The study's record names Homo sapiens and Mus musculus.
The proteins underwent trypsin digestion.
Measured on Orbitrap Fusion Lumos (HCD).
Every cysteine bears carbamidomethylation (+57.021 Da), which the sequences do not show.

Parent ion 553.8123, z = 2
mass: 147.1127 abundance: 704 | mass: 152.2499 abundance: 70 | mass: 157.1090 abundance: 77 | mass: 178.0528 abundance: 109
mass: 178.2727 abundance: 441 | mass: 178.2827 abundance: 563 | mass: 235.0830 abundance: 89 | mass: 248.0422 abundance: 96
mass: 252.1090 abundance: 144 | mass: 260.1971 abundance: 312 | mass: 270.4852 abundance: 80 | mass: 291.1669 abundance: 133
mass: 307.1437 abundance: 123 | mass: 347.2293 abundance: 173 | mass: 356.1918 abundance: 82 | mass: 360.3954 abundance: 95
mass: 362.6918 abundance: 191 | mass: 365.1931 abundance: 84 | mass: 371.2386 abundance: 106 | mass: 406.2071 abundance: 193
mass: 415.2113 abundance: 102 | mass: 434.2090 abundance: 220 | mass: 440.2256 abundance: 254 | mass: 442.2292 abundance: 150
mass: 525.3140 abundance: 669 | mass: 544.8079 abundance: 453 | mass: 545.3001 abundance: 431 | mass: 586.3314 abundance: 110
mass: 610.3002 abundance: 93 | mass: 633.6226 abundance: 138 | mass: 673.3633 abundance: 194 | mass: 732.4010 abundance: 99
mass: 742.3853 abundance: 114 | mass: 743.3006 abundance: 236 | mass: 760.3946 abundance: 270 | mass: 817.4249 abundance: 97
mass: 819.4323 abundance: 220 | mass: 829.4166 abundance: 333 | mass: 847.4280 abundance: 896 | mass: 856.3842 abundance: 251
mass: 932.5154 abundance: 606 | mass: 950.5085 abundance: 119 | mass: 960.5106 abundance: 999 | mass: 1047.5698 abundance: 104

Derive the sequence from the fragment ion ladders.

The precursor m/z of 553.8123 at charge 2+ translates to a neutral mass of 1105.610 Da.

The y-ion series, read from the C-terminus, with a start of 19.018 (water plus a proton):
y1 147.1127: +128.0949 = K
y2 260.1971: +113.0844 = L/I
y3 347.2293: +87.0322 = S
y? 950.5085: +603.2792 = a gap of unknown composition
From the last y ion up to MH+: 156.11 = R

b series, reading in from the N-terminus, initial value a proton (1.007):
b? 371.2386: +370.2313 = a gap of unknown composition
b? 586.3314: +215.0928 = a gap, perhaps N + T, or Q + S
b? 673.3633: +87.0319 = S
b? 760.3946: +87.0313 = S
b? 847.4280: +87.0334 = S
b? 960.5106: +113.0826 = L/I
Taking water and the last b ion from MH+ leaves 128.10 = K

Given the precursor mass, the b ion at 371.2386 and the y ion at 950.5085 break bonds that are 214.12 apart: a gap, perhaps L/I + T

From these steps alone: R[214.12 Da][215.0928 Da]SSSLK. L is written for L/I.

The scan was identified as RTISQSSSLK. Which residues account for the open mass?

- TI: calculated 214.132, observed 214.12
- SQ: calculated 215.091, observed 215.0928
Calculated mass 1105.609 Da; observed 1105.610 Da.

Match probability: 99%
Peak labels: 147.1127 -> y1, 260.1971 -> y2, 347.2293 -> y3, 371.2386 -> b3, 415.2113 -> b8-H2O++, 544.8079 -> p-H2O++, 545.3001 -> p-NH3++, 586.3314 -> b5, 673.3633 -> b6, 732.4010 -> a7, 742.3853 -> b7-H2O, 760.3946 -> b7, 819.4323 -> a8, 829.4166 -> b8-H2O, 847.4280 -> b8, 932.5154 -> a9, 950.5085 -> y9, 960.5106 -> b9